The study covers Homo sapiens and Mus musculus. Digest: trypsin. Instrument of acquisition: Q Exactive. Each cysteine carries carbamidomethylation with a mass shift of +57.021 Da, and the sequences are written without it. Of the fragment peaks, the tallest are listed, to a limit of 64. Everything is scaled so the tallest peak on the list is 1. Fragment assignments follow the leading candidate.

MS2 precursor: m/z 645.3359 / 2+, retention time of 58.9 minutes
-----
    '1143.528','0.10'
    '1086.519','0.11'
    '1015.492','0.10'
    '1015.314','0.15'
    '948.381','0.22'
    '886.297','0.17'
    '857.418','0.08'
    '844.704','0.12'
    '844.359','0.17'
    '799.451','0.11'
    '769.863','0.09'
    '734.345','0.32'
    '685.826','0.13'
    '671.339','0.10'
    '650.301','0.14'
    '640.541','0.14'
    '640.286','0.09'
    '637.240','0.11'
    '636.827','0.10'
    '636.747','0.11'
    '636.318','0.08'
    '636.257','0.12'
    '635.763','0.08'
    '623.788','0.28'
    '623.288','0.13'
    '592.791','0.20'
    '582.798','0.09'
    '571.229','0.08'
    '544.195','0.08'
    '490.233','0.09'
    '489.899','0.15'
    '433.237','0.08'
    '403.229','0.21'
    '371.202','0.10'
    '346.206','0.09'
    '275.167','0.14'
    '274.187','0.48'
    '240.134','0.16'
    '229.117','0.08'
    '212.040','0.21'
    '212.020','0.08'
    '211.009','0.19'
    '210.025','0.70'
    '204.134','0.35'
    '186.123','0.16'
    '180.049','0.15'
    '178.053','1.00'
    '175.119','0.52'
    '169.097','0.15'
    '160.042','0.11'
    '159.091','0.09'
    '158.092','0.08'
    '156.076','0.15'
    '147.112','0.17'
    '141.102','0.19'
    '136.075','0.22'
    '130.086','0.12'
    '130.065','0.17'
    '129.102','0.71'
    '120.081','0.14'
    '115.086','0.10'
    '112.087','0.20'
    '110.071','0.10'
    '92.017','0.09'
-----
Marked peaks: 112.087 = immonium R-NH3, 129.102 = y1-H2O, 130.086 = y1-NH3, 147.112 = y1, 159.091 = immonium W, 186.123 = y2-H2O, 204.134 = y2, 275.167 = y3, 346.206 = y4, 371.202 = b3, 433.237 = y5, 636.318 = precursor-H2O++, 636.827 = precursor-NH3++, 671.339 = b7, 857.418 = b8, 1015.492 = b10, 1086.519 = b11, 1143.528 = b12
Rank 1: RVDATAGWSAAGK (confidence 0.90)
Modifications: none
Formula: C55H88N18O18
Monoisotopic mass: 1288.6524 Da
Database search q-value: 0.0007
Protein: Cleavage and polyadenylation specificity factor subunit 1 (CPSF1, Q10570)
Residues: 423-435
Organism: Homo sapiens
Measured neutral mass: 1288.657 Da
Order taken from the database: R1-D3, A4-G7